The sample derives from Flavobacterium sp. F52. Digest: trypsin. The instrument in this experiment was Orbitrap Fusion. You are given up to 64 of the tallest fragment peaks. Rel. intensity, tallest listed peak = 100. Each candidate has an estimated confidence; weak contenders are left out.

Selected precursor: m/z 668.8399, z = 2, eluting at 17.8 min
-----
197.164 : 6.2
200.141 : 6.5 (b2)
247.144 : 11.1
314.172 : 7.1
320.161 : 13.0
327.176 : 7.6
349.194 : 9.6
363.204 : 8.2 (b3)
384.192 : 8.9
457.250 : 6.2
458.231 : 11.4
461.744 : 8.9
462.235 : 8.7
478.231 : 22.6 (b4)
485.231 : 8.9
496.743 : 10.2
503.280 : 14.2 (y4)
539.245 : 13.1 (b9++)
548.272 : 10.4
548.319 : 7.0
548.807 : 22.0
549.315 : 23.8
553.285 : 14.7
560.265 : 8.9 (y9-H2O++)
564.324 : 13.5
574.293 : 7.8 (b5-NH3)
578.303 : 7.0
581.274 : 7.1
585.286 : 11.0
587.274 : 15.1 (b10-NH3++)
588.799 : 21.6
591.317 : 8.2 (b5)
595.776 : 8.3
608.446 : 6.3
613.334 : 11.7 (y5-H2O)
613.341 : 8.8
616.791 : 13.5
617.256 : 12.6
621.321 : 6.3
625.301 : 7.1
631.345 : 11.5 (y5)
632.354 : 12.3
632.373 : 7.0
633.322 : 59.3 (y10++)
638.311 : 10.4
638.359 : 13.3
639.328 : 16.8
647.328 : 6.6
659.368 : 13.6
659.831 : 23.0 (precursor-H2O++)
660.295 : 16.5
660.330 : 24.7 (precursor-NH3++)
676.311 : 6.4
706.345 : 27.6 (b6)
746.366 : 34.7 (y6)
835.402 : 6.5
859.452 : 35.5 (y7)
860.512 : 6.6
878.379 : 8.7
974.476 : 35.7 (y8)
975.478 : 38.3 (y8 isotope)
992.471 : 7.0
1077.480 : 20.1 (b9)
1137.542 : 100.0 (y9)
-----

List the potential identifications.
1. AKYDLDQNEIK [firm, 99%]

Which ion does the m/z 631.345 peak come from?
The ion y5 accounts for m/z 631.345: the last 5 residues (QNEIK), charge 1+.

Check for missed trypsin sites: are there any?
It contains 1, located after K2.

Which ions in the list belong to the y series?
y4, y5, y6, y7, y8, y9 and y10.

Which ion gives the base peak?
m/z 1137.542 is due to y9, that is, the last 9 residues (YDLDQNEIK), charge 1+.